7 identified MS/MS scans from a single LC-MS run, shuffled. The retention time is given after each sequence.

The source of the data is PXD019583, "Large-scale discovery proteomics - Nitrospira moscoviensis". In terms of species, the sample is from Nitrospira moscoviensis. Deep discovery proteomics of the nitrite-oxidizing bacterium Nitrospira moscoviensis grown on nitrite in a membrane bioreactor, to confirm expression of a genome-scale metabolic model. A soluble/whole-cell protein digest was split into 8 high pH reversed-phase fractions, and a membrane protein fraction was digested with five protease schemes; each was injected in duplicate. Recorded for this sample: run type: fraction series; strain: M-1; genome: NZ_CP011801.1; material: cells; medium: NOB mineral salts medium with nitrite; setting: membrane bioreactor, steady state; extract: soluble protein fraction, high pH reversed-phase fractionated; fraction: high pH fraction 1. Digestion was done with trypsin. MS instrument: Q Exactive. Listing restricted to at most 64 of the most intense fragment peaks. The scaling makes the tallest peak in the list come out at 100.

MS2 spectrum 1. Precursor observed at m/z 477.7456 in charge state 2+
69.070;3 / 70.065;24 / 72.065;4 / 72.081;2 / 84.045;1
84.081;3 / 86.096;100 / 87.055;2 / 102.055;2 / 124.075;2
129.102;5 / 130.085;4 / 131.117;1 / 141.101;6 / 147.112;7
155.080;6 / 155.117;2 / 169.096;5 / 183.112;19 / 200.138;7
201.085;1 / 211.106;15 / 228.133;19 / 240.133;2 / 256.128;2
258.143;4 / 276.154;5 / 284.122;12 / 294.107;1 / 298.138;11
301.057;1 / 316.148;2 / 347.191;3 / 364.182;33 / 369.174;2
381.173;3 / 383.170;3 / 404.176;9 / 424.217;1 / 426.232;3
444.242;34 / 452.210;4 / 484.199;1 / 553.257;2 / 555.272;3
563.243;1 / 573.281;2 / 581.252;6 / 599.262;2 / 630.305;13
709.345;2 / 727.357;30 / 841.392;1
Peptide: INPGEPAEK (confidence 99%)
Marked peaks:
* 70.065 = imm P
* 84.045 = imm E-H2O
* 84.081 = imm K-NH3
* 86.096 = imm L/I
* 87.055 = imm N
* 102.055 = imm E
* 129.102 = y1-H2O
* 130.085 = y1-NH3
* 141.101 = PA-CO internal
* 147.112 = y1
* 155.080 = PG internal
* 169.096 = PA internal
* 200.138 = a2
* 201.085 = AE internal
* 211.106 = b2-NH3
* 228.133 = b2
* 258.143 = y2-H2O
* 276.154 = y2
* 284.122 = PGE internal
* 298.138 = EPA internal
* 347.191 = y3
* 364.182 = y7++
* 381.173 = PGEP internal
* 426.232 = y4-H2O
* 444.242 = y4
* 452.210 = PGEPA internal
* 555.272 = y5-H2O
* 573.281 = y5
* 581.252 = PGEPAE internal
* 630.305 = y6
* 709.345 = y7-H2O
* 727.357 = y7
* 841.392 = y8
RT: 11.7 min

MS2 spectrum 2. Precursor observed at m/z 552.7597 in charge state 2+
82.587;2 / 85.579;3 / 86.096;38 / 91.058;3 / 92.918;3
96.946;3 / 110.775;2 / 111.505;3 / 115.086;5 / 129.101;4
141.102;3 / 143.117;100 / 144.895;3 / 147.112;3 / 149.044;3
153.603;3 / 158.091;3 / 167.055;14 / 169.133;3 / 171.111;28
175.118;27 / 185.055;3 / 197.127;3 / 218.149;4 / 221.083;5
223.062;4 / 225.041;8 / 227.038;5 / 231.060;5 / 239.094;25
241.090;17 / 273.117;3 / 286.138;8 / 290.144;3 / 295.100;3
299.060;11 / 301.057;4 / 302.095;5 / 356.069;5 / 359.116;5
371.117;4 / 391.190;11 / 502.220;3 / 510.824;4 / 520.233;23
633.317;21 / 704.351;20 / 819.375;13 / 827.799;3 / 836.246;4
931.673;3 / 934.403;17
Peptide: GLDDALETDR (confidence 99%)
Marked peaks:
* 86.096 = imm L/I
* 143.117 = a2
* 158.091 = y1-NH3
* 171.111 = b2
* 175.118 = y1
* 231.060 = DD internal
* 273.117 = y2-NH3
* 286.138 = b3
* 290.144 = y2
* 302.095 = DDA internal
* 391.190 = y3
* 502.220 = y4-H2O
* 520.233 = y4
* 633.317 = y5
* 704.351 = y6
* 819.375 = y7
* 934.403 = y8
RT: 40.3 min

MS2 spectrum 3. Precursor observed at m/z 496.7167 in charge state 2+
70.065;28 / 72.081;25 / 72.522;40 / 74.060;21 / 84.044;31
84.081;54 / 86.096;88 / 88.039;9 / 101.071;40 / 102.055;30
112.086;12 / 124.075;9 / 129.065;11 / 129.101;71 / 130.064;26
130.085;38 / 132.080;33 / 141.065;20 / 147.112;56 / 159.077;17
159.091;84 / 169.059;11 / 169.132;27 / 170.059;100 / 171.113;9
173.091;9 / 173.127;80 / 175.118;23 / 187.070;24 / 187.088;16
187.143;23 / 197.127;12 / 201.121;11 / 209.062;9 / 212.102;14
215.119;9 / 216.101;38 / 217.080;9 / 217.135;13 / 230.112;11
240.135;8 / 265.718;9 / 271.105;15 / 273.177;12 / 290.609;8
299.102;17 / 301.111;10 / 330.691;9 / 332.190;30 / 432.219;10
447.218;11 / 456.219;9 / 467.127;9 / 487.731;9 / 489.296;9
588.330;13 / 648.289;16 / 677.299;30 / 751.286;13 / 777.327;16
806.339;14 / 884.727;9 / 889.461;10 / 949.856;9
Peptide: WETEDGQK (confidence 99%)
Marked peaks:
* 74.060 = imm T
* 84.044 = imm E-H2O
* 84.081 = imm K-NH3
* 88.039 = imm D
* 101.071 = imm Q
* 102.055 = imm E
* 129.101 = y1-H2O
* 130.085 = y1-NH3
* 147.112 = y1
* 159.091 = imm W
* 332.190 = y3
* 447.218 = y4
* 677.299 = y6
* 806.339 = y7
RT: 12.1 min

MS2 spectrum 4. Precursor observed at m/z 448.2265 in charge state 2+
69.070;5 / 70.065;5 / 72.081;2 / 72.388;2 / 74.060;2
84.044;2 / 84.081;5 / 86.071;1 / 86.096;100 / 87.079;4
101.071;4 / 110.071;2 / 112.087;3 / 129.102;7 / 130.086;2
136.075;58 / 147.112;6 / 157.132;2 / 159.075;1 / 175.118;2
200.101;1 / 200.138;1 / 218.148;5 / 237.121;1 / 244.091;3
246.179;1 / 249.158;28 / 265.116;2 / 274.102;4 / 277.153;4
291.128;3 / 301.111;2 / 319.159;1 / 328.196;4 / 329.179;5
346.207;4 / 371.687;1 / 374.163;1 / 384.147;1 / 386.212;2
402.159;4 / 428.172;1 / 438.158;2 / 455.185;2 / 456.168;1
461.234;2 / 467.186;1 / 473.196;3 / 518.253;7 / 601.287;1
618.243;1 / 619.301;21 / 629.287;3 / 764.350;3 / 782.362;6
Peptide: IYTGDQAK (confidence 99%)
Marked peaks:
* 74.060 = imm T
* 84.044 = imm Q-NH3
* 84.081 = imm K-NH3
* 86.096 = imm L/I
* 101.071 = imm Q
* 129.102 = y1-H2O
* 130.086 = y1-NH3
* 136.075 = imm Y
* 147.112 = y1
* 159.075 = TG internal
* 200.101 = QA internal
* 200.138 = y2-H2O
* 218.148 = y2
* 237.121 = YT-CO internal
* 244.091 = DQ internal
* 249.158 = a2
* 265.116 = YT internal
* 274.102 = TGD internal
* 277.153 = b2
* 301.111 = GDQ internal
* 328.196 = y3-H2O
* 329.179 = y3-NH3
* 346.207 = y3
* 402.159 = TGDQ internal
* 461.234 = y4
* 518.253 = y5
* 601.287 = y6-H2O
* 619.301 = y6
* 764.350 = y7-H2O
* 782.362 = y7
RT: 8.8 min

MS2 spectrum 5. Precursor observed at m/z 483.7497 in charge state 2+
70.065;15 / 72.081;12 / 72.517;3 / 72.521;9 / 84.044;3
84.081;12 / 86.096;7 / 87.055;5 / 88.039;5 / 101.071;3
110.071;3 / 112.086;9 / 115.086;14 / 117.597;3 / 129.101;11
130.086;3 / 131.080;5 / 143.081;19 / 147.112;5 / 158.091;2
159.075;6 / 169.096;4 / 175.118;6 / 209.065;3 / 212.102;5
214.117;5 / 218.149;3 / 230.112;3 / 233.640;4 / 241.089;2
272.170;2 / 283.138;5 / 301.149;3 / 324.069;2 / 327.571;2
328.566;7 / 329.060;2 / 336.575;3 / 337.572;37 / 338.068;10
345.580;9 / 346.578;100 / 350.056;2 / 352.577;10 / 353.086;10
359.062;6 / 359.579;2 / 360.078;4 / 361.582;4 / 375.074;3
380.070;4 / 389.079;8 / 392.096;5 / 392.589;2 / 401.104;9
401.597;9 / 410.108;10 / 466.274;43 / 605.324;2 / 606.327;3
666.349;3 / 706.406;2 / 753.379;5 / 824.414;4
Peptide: AAASAEPPPR (confidence 99%)
Marked peaks:
* 70.065 = imm P
* 84.044 = imm E-H2O
* 112.086 = imm R-NH3
* 115.086 = a2
* 143.081 = b2
* 158.091 = y1-NH3
* 175.118 = y1
* 212.102 = AAS-H2O internal
* 214.117 = b3
* 230.112 = AAS internal
* 272.170 = y2
* 283.138 = b4-H2O
* 301.149 = b4
* 466.274 = y4
* 666.349 = y6
* 753.379 = y7
* 824.414 = y8
RT: 8.6 min

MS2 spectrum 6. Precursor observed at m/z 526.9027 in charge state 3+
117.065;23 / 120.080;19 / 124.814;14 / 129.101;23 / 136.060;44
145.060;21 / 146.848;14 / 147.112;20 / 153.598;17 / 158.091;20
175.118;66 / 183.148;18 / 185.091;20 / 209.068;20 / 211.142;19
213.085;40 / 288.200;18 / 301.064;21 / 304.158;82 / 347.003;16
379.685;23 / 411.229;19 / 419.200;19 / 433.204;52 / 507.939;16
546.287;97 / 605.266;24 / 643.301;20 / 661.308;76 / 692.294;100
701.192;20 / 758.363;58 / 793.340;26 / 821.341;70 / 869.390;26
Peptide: SGERFDEPDLEER (confidence 99%)
Marked peaks:
* 117.065 = a2
* 120.080 = imm F
* 145.060 = b2
* 158.091 = y1-NH3
* 175.118 = y1
* 185.091 = PD-CO internal
* 213.085 = PD internal
* 304.158 = y2
* 379.685 = y6++
* 419.200 = RFD internal
* 433.204 = y3
* 546.287 = y4
* 643.301 = y5-H2O
* 661.308 = y5
* 692.294 = b6
* 758.363 = y6
* 793.340 = a7
* 821.341 = b7
* 869.390 = y7-H2O
RT: 39.3 min

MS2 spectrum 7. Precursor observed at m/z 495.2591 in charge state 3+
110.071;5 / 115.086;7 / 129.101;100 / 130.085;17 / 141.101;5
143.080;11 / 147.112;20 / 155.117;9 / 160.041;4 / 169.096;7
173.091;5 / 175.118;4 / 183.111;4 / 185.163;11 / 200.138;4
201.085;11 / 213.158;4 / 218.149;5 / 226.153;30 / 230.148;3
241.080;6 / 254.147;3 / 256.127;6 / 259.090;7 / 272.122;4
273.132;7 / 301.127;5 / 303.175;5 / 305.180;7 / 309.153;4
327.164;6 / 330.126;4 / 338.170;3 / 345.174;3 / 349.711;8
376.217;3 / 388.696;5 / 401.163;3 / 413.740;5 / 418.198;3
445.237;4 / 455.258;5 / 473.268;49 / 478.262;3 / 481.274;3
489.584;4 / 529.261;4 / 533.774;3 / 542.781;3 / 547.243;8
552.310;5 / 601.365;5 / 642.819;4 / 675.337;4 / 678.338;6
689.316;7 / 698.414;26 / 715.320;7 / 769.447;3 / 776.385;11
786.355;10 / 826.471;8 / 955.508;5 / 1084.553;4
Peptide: KAAEEEGAPKPASAK (confidence 99%)
Marked peaks:
* 115.086 = AA-CO internal
* 129.101 = y1-H2O
* 130.085 = y1-NH3
* 141.101 = AP-CO internal
* 143.080 = AA internal
* 147.112 = y1
* 169.096 = AP internal
* 173.091 = AE-CO internal
* 183.111 = b2-NH3
* 200.138 = b2
* 201.085 = AE internal
* 218.149 = y2
* 226.153 = PK internal
* 241.080 = EE-H2O internal
* 254.147 = b3-NH3
* 256.127 = b5-H2O++
* 259.090 = EE internal
* 272.122 = AAE internal
* 305.180 = y3
* 327.164 = PASA internal
* 330.126 = AEE internal
* 349.711 = y7++
* 376.217 = y4
* 401.163 = AAEE internal
* 413.740 = y9++
* 455.258 = y5-H2O
* 473.268 = y5
* 478.262 = y10++
* 481.274 = PKPAS internal
* 489.584 = precursor-NH3+++
* 529.261 = b5
* 533.774 = y11-H2O++
* 542.781 = y11++
* 552.310 = PKPASA internal
* 601.365 = y6
* 642.819 = y13++
* 678.338 = y14++
* 698.414 = y7
* 715.320 = b7
* 769.447 = y8
* 786.355 = b8
* 826.471 = y9
* 955.508 = y10
* 1084.553 = y11
RT: 3.7 min